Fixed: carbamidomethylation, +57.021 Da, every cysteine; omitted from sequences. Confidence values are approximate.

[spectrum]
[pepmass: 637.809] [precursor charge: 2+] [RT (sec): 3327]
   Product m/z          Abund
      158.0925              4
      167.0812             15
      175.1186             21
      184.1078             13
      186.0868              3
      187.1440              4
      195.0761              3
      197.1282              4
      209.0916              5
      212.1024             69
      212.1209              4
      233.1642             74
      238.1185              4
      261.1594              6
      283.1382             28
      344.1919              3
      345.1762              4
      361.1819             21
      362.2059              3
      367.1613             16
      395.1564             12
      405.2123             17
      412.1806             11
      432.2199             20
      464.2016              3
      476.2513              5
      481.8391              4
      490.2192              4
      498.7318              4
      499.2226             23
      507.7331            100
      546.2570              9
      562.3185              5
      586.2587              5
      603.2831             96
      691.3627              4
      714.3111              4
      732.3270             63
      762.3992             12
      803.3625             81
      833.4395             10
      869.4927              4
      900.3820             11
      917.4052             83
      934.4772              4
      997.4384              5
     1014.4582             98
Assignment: FLPNAEGNAGER
Certainty: 0.99
Other possibilities: n/a
Modifications: none
Calculated monoisotopic mass: 1273.6051 Da
Share of listed intensity explained: 85%
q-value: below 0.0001
From protein: 3-methylmercaptopropionyl-CoA dehydrogenase (PA0506, Q9I612)
Protein positions: 235-246
Peak assignments:
- 507.7331: y10^2
- 1014.4582: y10
- 603.2831: y6
- 917.4052: y9
- 803.3625: y8
- 233.1642: a2
- 212.1024: int(PN)
- 732.3270: y7
- 283.1382: int(PNA)
- 499.2226: y10-NH3^2
- 361.1819: y3
- 175.1186: y1
- 432.2199: y4
- 184.1078: int(PN-CO)
- 412.1806: int(PNAE)
- 900.3820: y9-NH3
- 546.2570: y5
- 261.1594: b2
- 997.4384: y10-NH3
- 586.2587: y6-NH3
- 498.7318: y10-H2O^2
- 714.3111: y7-H2O
- 158.0925: y1-NH3
- 186.0868: int(NA)
Further peaks fit a co-eluting peptide: EPLTAAETVQSK/2 at m/z 637.33, with y5 562.3185, y6 691.3627, y7 762.3992, y8 833.4395, y9 934.4772

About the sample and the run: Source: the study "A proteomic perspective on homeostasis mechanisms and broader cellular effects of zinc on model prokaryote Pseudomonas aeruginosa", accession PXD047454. The analysed material came from Pseudomonas aeruginosa PAO1. Experimental condition: material: cells; medium: M9 minimal medium; time: 16 h (mid-log phase). The peptides result from digestion with trypsin. Instrument: Q Exactive.